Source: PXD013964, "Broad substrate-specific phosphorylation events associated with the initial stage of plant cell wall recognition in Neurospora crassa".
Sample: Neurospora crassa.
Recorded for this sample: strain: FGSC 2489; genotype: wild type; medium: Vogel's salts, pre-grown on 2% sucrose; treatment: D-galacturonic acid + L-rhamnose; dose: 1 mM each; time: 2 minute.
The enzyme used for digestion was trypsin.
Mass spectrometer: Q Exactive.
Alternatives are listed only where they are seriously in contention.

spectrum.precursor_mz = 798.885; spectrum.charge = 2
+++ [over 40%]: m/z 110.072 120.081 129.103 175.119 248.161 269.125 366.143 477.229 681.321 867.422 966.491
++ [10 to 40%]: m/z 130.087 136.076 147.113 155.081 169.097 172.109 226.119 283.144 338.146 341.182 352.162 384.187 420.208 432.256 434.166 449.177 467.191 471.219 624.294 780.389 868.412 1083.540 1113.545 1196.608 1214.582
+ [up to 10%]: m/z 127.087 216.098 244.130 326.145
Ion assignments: y1 (147.113) | y2 (248.161) | y4 (420.208) | y5 (477.229) | y6 (624.294) | y7 (681.321) | y8 (780.389) | y9 (867.422) | y10 (966.491) | b4 (269.125) | y1-H2O (129.103) | y1-NH3 (130.087) | b5-NH3 (366.143) | b6-NH3 (467.191) | internal GP-CO (127.087) | internal GP (155.081) | internal NT (216.098) | internal SVG-H2O (226.119) | internal SVG (244.130) | internal GPGN (326.145) | imm(F) (120.081)
Top hit: GGPGNTFVSVGFGGDTK
Estimated probability: 99%
Formula: C70H105N19O24
Calculated mass: 1595.7580 Da
Matched intensity: 64%
Bond coverage: 10 of 16
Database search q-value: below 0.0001
From protein: Ski8 (NCU03517, Q7RVN5)
Residues: 71-87
Organism: Neurospora crassa
Measured neutral mass: 1595.755 Da
Order taken from the database: G1-G4, N5-F7, G14-D15